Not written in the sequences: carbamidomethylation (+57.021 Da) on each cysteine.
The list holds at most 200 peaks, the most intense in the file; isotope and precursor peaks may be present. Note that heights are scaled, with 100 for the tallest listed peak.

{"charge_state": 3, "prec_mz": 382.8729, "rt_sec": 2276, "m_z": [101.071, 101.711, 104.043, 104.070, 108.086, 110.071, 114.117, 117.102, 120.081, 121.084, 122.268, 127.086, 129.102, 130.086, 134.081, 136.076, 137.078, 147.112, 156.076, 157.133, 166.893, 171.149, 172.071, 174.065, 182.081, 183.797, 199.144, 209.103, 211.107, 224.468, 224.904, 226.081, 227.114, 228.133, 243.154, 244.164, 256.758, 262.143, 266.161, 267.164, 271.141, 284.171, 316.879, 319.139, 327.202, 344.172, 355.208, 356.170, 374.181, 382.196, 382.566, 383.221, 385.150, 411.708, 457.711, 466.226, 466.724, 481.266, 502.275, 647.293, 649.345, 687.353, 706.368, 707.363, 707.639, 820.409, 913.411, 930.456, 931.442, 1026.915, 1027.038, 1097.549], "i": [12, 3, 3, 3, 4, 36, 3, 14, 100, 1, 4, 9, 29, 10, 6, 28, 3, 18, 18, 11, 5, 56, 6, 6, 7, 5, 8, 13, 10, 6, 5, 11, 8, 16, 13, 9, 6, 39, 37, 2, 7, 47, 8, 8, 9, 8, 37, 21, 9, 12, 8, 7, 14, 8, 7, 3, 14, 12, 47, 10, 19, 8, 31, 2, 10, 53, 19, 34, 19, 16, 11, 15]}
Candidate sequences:
* VVQNGFFAHK [99%]
Modified residues: none; Bonds covered: 8 of 9; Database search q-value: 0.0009; Organism: Homo sapiens; Order not shown by the fragments: none
Annotated peaks:
mz,ion
147.11,y1
284.17,y2
355.21,y3
502.28,y4
649.35,y5
706.37,y6
820.41,y7
199.14,b2
327.20,b3
129.10,y1-H2O
130.09,y1-NH3
266.16,y2-H2O
931.44,y8-NH3
466.23,y8-NH3^2
171.15,a2
172.07,internal NG
209.10,internal AH
228.13,internal VQ
319.14,internal NGF
356.17,internal FAH
101.07,immonium Q
110.07,immonium H
120.08,immonium F
121.08,immonium F iso1
267.16,y2-H2O iso1

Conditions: The biological source of the sample is Homo sapiens. The peptides went into the measurement without being digested by a protease. Analysis was carried out on Orbitrap Fusion Lumos.